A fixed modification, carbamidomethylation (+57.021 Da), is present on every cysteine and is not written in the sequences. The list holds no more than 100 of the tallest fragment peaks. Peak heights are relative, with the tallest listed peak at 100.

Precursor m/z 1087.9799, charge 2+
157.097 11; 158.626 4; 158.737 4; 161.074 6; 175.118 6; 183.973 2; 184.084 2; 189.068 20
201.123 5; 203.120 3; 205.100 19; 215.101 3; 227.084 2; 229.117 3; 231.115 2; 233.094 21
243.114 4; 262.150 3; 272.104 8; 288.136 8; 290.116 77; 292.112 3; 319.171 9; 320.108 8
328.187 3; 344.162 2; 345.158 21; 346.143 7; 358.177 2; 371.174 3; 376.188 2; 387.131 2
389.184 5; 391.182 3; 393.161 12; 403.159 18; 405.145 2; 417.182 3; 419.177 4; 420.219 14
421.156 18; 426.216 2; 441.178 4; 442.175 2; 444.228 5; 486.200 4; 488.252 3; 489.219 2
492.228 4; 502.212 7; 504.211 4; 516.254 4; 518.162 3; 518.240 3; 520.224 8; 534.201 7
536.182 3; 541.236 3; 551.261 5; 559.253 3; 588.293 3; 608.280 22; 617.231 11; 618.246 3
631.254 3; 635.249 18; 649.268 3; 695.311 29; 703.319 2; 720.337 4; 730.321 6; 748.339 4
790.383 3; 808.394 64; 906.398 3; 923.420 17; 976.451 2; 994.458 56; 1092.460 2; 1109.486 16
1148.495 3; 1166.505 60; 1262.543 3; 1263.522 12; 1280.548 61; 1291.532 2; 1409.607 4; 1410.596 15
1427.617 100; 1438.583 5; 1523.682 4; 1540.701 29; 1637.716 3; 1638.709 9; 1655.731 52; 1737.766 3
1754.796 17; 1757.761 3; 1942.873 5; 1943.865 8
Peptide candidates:
* TMGMVDIFNGDADLSGMTGSR - 0.99
Mods: none; Matched intensity: 83%; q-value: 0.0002; Protein match: Serpin B3 (SERPINB3, P29508); Location: 301-321; Taxon: Homo sapiens; Observed mass: 2173.945 Da; Residues the ladder does not order: T1-M2
Peaks accounted for:
1427.617	y14
290.116	b3
808.394	y8
1280.548	y13
1166.505	y12
994.458	y10
1655.731	y16
1540.701	y15
695.311	y7
608.280	y6
233.094	b2
189.068	internal MG
205.100	a2
635.249	b6
421.156	b4
1754.796	y17
923.420	y9
1109.486	y11
1410.596	y14-NH3
420.219	y4
1263.522	y13-NH3
393.161	a4
319.171	y3
1638.709	y16-NH3
320.108	internal MGM
272.104	b3-H2O
288.136	internal GMV
520.224	b5
502.212	b5-H2O
346.143	internal MVD
161.074	internal MG-CO
175.118	y1
730.321	b7-H2O
551.261	y5
201.123	internal LS
389.184	internal LSGM
1409.607	y14-H2O
492.228	a5
1523.682	y15-NH3
748.339	b7
720.337	a7
419.177	internal MGMV
1637.716	y16-H2O
790.383	y8-H2O
262.150	y2
1148.495	y12-H2O
1262.543	y13-H2O
229.117	internal DI
203.120	internal MV-CO
1737.766	y17-NH3
906.398	y9-NH3
215.101	internal VD
328.187	internal VDI
489.219	y10-NH3++
376.188	internal DIF
1092.460	y11-NH3
231.115	internal MV
976.451	y10-H2O

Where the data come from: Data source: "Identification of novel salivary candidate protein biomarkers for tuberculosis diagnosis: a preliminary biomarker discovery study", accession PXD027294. The sample analysed here came from Homo sapiens. Experimental condition: material: saliva. Protein digestion was performed with trypsin. Peptides were fragmented with HCD and the spectra were recorded on Q Exactive.